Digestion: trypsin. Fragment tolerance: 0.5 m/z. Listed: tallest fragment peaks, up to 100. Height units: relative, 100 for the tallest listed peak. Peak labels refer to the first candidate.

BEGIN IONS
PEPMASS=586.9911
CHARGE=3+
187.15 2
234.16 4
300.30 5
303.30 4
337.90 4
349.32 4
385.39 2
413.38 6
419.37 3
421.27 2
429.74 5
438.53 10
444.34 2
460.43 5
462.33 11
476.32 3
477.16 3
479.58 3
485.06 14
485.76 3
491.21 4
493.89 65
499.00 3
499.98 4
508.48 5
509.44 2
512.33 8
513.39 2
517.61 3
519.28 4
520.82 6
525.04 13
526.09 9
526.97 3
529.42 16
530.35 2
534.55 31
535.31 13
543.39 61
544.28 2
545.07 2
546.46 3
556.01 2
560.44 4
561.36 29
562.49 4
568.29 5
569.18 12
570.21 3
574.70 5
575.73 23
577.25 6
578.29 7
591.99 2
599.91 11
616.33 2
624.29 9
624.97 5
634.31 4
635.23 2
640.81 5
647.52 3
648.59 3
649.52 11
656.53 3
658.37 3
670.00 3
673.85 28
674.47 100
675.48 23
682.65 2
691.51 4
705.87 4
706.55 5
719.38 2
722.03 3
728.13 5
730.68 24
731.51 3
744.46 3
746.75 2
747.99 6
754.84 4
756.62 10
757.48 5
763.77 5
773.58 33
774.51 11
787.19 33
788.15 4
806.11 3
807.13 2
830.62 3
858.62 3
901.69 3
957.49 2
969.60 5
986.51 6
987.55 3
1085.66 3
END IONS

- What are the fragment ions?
  b2 = 187.15, y2 = 234.16, b3 = 300.30, y3 = 349.32, y4-H2O = 444.34, y4 = 462.33, b9-H2O++ = 485.06, b9++ = 493.89, y14+++ = 525.04, b10-H2O++ = 534.55, b5 or b10++ = 543.39, y5 = 561.36, y5 13C = 562.49, b11++ or y11-H2O++ = 599.91, b12++ = 649.52, y6 = 674.47, y6 13C = 675.48, y13++ = 730.68, b7 = 744.46, y7 = 773.58, y7 13C = 774.51, y14++ = 787.19, y8 = 901.69, b9 = 986.51, b9 13C = 987.55, b10 = 1085.66

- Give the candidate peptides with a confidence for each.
  VSLKDSNNQVIVLDSK
Estimated probability: 0.99

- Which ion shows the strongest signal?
  m/z 674.47 represents y6, namely the last 6 residues (IVLDSK), charge 1+.

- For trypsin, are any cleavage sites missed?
  It contains 1, located after K4.

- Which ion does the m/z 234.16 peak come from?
  mz=234.16; ion=y2; description=the last 2 residues (SK), charge 1+

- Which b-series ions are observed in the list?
  b2, b3, b7, b9, b10 and b12.